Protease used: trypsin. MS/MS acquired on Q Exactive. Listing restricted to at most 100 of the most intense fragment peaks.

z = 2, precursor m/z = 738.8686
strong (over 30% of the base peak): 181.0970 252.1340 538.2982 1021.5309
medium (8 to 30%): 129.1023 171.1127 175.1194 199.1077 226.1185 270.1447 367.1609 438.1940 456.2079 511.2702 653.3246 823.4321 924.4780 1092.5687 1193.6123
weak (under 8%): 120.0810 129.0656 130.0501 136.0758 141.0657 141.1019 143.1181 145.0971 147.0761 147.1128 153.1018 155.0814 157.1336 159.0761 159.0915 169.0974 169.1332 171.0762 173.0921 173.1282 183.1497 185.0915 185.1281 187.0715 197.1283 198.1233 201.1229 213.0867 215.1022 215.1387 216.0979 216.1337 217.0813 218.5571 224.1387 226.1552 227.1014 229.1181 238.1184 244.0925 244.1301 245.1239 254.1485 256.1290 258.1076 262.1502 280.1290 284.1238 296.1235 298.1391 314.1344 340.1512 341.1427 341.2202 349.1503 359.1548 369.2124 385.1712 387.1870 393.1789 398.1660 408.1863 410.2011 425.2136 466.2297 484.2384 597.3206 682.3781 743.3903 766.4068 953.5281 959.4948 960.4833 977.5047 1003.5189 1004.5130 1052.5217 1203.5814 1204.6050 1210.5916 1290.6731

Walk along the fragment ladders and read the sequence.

The neutral mass of the precursor (m/z 738.8686, 2+) is 1475.723 Da.

Reading the y ions from the C-terminus, with water plus a proton (19.018) as the start:
y1 175.1194: +156.1016 = R
y2 262.1502: +87.0308 = S
y3 425.2136: +163.0634 = Y
y4 538.2982: +113.0846 = L/I
y5 653.3246: +115.0264 = D
y6 766.4068: +113.0822 = L/I
y7 823.4321: +57.0253 = G
y8 924.4780: +101.0459 = T
y9 1021.5309: +97.0529 = P
y10 1092.5687: +71.0378 = A
y11 1193.6123: +101.0436 = T
y12 1290.6731: +97.0608 = P
End of the y ladder to MH+: 186.06 = a gap that may be A + D, or E + G (this step gives no order)

b series, read from the N-terminus, starting from a proton (1.007):
b? 187.0715: +186.0642 = a gap that may be W, or A + D, or E + G (this step gives no order)
b? 284.1238: +97.0523 = P
b? 385.1712: +101.0474 = T
b? 456.2079: +71.0367 = A
b? 1052.5217: +596.3138 = residues not identified by this step
(MH+ - H2O) less the final b ion: 406.20 = residues not identified by this step

Putting the steps together: <gap 186.0642>PTAPTGLDLYSR. This is not a full sequence. I and L are not distinguished.

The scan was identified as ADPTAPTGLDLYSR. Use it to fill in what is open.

The gap of 186.0642 is AD, calculated 186.064.
Peptide mass: 1475.726 Da (calculated).

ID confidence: 0.99
What each peak is: 175.1194 y1, 262.1502 y2, 425.2136 y3, 538.2982 y4, 653.3246 y5, 766.4068 y6, 823.4321 y7, 924.4780 y8, 1021.5309 y9, 511.2702 y9++, 1092.5687 y10, 1193.6123 y11, 1290.6731 y12, 187.0715 b2, 284.1238 b3, 385.1712 b4, 456.2079 b5, 1052.5217 b11, 245.1239 y2-NH3, 408.1863 y3-NH3, 1003.5189 y9-H2O, 1004.5130 y9-NH3, 367.1609 b4-H2O, 438.1940 b5-H2O, 159.0761 a2, 256.1290 a3, 141.1019 internal AP-CO, 143.1181 internal GL-CO, 145.0971 internal TA-CO, 155.0814 internal TA-H2O, 169.0974 internal AP, 171.1127 internal GL, 173.0921 internal TA, 181.0970 internal PT-H2O, 185.0915 internal DP-CO, 199.1077 internal PT, 201.1229 internal LD-CO, 213.0867 internal DP, 229.1181 internal LD, 252.1340 internal PTA-H2O, 270.1447 internal PTA, 296.1235 internal DPT-H2O, 314.1344 internal DPT, 369.2124 internal PTGL, 387.1870 internal TGLD, 484.2384 internal PTGLD, 597.3206 internal PTGLDL, 136.0758 immonium Y